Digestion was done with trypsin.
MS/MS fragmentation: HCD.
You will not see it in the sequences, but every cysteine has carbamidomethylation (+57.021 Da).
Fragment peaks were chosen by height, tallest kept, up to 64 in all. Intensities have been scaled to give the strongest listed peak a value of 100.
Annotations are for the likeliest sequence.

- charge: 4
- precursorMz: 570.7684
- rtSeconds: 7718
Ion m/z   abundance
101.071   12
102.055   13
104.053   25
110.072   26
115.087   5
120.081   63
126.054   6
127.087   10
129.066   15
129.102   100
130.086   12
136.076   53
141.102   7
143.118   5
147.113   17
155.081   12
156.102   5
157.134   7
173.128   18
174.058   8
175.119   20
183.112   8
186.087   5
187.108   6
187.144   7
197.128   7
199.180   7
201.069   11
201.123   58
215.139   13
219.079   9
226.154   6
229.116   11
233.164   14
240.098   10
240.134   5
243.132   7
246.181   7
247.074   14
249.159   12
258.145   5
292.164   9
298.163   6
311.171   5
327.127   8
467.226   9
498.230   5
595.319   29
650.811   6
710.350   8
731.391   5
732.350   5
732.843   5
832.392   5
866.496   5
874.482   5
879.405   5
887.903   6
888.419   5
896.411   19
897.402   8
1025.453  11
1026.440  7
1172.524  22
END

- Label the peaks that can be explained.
  imm(Q)	101.07
imm(E)	102.06
imm(M)	104.05
imm(F)	120.08
y1-H2O	129.10
y1-NH3	130.09
imm(Y)	136.08
y1	147.11
a2	219.08
b2	247.07
y2-H2O	258.15
y4 2+	298.16
y4	595.32
y10 2+	650.81
y5	710.35
y11 2+	732.35
y7	896.41
y8	1025.45
y9	1172.52

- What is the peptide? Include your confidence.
  MDIEQSLYKFEGEDYREK, probability 0.99

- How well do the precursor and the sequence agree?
  Calc. m/z 570.7677, error +1.3 ppm.

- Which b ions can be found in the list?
  b2.

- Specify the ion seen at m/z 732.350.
  The peak at m/z 732.350 is y11 2+: the last 11 residues (YKFEGEDYREK), charge 2+.

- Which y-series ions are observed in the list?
  y1, y4, y5, y7, y8, y9, y10 and y11.